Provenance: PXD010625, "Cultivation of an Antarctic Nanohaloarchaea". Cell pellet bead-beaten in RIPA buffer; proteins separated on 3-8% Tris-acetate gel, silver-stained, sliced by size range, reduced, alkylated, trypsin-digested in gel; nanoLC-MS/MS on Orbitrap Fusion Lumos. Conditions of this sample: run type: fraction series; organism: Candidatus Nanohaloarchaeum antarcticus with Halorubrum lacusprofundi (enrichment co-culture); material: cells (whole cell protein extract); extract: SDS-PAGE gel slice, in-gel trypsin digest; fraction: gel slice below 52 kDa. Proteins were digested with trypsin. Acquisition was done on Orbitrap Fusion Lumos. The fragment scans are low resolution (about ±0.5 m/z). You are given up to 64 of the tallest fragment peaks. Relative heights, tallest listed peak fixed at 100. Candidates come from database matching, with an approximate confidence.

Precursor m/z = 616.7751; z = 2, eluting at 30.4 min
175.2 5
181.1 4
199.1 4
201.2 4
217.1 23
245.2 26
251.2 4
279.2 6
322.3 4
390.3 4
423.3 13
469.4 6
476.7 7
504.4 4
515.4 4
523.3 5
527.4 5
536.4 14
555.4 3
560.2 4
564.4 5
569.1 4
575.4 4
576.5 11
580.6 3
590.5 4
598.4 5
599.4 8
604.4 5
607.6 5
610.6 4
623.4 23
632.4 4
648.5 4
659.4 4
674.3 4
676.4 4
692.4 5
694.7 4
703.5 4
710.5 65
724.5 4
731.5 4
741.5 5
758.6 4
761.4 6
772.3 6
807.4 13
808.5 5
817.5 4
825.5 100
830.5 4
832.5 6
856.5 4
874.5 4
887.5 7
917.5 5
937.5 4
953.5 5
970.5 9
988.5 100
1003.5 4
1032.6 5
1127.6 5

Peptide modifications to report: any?
No reportable modification.

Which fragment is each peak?
* 175.2 = y_1
* 217.1 = a_2
* 245.2 = b_2
* 322.3 = y_2
* 390.3 = b_3-18
* 423.3 = y_3
* 523.3 = b_4
* 536.4 = y_4
* 623.4 = y_5
* 692.4 = y_6-18
* 710.5 = y_6
* 807.4 = y_7-18
* 825.5 = y_7
* 970.5 = y_8-18
* 988.5 = y_8

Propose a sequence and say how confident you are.
1) DEYDSSLTFR - 99%

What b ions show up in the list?
b2 and b4.

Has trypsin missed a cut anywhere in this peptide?
No.